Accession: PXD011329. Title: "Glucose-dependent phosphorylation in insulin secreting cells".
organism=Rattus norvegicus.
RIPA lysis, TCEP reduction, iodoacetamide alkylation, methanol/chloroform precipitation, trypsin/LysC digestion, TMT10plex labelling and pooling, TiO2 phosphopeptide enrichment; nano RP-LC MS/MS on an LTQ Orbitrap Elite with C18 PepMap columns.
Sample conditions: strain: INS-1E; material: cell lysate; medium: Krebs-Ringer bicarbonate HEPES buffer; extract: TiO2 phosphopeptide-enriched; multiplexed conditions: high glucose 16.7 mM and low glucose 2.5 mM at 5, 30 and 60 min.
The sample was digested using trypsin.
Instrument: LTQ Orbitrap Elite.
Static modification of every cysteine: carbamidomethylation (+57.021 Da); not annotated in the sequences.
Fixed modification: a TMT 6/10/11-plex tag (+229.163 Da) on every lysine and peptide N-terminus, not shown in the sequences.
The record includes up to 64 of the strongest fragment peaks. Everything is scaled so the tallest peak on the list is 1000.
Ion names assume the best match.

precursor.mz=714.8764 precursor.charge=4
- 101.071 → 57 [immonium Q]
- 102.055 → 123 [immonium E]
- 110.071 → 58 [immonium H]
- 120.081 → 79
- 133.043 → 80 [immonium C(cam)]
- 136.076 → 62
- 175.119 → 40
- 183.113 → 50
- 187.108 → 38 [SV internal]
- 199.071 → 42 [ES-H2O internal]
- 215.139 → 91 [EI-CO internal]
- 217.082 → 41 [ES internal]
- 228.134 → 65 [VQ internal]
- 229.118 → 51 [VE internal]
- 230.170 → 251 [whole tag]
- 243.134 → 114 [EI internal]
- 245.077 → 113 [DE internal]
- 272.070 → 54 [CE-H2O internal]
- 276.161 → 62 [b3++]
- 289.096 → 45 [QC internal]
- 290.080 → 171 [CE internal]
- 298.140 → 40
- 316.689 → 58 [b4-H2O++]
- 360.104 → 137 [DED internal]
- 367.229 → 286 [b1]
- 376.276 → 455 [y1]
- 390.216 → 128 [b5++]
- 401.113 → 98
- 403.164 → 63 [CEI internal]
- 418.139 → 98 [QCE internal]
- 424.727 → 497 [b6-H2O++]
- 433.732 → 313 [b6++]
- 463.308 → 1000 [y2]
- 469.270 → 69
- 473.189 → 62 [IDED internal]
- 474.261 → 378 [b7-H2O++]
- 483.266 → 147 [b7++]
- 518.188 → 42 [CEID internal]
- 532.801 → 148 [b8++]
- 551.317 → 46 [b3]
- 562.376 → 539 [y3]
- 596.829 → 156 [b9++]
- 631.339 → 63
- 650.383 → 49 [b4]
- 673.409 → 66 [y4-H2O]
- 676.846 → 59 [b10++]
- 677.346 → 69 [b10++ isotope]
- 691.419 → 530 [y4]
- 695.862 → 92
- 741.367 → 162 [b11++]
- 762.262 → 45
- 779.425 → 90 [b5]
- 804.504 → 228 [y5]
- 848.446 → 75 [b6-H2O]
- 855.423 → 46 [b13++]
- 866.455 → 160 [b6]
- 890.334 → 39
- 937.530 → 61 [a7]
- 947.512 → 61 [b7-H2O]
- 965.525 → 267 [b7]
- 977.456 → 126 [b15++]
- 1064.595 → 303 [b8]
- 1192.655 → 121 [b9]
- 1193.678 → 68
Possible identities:
- HPSVESVVQCEIDEDVIEVSK | confident, 99%
Molecular formula: C117[13C]8H204N28[15N]2O43S
Theoretical neutral mass: 2855.4628 Da
Precursor mass error: +4.8 ppm
Order not shown by the fragments: P2-S3, I12-D13, E14-D15